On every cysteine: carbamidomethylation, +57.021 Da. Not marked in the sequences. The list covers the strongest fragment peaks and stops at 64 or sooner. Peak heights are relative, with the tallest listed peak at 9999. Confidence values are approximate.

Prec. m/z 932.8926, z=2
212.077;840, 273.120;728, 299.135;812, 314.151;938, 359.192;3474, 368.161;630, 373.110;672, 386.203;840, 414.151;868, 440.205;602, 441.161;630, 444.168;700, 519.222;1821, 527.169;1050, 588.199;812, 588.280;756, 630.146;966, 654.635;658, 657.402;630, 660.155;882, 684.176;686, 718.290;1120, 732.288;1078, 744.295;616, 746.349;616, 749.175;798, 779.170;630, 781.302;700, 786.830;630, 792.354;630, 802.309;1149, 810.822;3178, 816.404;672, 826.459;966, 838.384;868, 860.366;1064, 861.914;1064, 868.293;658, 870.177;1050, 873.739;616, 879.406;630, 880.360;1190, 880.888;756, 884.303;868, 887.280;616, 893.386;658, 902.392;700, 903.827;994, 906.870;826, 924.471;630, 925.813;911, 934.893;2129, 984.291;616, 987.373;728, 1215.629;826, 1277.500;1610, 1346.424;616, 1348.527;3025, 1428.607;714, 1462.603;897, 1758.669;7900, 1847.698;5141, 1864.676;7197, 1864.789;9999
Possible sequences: {"MISANAGDEDDNICPDK": "90%"}
PTMs: only the fixed ones
Bond coverage: 6 of 16
Observed mass: 1863.771 Da
Order taken from the database: M1-I2, S3-N5, G7-D11, N12-I13, P15-K17
Ion assignments:
y3+	359.192
y4+	519.222
y6+	746.349
y11+	1277.500
y12+	1348.527
y15++	810.822
b6+	588.280
y15-NH3++	802.309
b3-H2O+	314.151
b10-NH3+	987.373
int SAN	273.120
int ISAN	386.203

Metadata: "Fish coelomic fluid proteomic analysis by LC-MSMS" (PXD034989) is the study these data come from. Enzyme: trypsin. The instrument used was timsTOF Pro.